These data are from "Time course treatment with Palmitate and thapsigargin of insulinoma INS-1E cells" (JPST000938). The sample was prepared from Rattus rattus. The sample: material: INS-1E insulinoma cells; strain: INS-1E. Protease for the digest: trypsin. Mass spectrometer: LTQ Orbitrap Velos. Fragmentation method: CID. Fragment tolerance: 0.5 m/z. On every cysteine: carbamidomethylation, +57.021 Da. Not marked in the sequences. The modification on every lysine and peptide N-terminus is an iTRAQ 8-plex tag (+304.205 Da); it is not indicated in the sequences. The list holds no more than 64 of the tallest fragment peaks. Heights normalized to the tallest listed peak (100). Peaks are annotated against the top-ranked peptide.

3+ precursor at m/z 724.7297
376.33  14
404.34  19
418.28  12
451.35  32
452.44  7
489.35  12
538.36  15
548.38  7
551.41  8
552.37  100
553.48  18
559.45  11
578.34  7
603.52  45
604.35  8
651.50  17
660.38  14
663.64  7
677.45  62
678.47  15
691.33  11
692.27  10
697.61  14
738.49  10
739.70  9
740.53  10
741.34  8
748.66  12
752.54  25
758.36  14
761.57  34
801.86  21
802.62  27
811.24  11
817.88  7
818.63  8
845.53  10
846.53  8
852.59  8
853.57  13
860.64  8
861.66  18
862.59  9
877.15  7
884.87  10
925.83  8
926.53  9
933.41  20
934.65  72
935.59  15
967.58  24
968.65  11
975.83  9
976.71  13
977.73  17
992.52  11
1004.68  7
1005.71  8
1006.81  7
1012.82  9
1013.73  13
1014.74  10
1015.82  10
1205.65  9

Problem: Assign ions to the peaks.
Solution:
418.28	b1
451.35	y1
452.44	y1 isotope
552.37	y2
553.48	y2 isotope
578.34	b2
603.52	b8++
651.50	y3
660.38	b9++
677.45	b3
678.47	b3 isotope
738.49	y4
748.66	y11++
752.54	b11-H2O++
761.57	b11++
811.24	b12++
845.53	b5
852.59	b13-H2O++
853.57	y5
861.66	b13++
967.58	y6
968.65	y6 isotope
992.52	b6
1205.65	b8

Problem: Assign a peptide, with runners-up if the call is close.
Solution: LCVPAM(+15.99)NVNDSVTK
Confidence in the match: 90%

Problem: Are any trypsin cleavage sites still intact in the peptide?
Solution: No, none.

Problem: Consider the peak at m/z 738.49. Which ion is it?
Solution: That's y4 at m/z 738.49, in other words the last 4 residues (SVTK), charge 1+.

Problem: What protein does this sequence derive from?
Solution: S-adenosylhomocysteine hydrolase-like protein 1 (Ahcyl1, B5DFN2, Rattus norvegicus), residues 224 to 237; number of other genes with the same peptide: 1.

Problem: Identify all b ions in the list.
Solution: b1, b2, b3, b5, b6, b8, b9, b11, b12 and b13.